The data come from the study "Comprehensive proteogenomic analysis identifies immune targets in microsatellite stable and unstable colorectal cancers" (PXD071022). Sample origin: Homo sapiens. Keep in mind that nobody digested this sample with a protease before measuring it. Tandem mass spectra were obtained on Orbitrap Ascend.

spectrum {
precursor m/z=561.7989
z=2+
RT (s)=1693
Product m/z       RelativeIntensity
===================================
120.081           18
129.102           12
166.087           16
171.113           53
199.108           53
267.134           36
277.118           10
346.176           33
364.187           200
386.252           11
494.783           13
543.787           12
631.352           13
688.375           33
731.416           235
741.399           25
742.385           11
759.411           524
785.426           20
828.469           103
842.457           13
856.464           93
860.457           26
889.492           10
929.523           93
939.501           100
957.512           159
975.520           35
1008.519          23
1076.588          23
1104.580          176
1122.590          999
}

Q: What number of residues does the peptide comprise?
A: Residue count: 11.

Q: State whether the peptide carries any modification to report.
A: No, none.

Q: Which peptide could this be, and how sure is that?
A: RTKSTGGAPTF - almost certain, 99%

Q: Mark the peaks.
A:
| m/z | ion |
|---|---|
| 166.087 | y1 |
| 267.134 | y2 |
| 364.187 | y3 |
| 386.252 | b3 |
| 631.352 | b6 |
| 688.375 | b7 |
| 759.411 | b8 |
| 856.464 | b9 |
| 957.512 | b10 |
| 346.176 | y3-H2O |
| 741.399 | b8-H2O |
| 742.385 | b8-NH3 |
| 939.501 | b10-H2O |
| 731.416 | a8 |
| 828.469 | a9 |
| 929.523 | a10 |
| 1122.590 | parent |
| 120.081 | immonium F |

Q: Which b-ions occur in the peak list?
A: b3, b6, b7, b8, b9 and b10.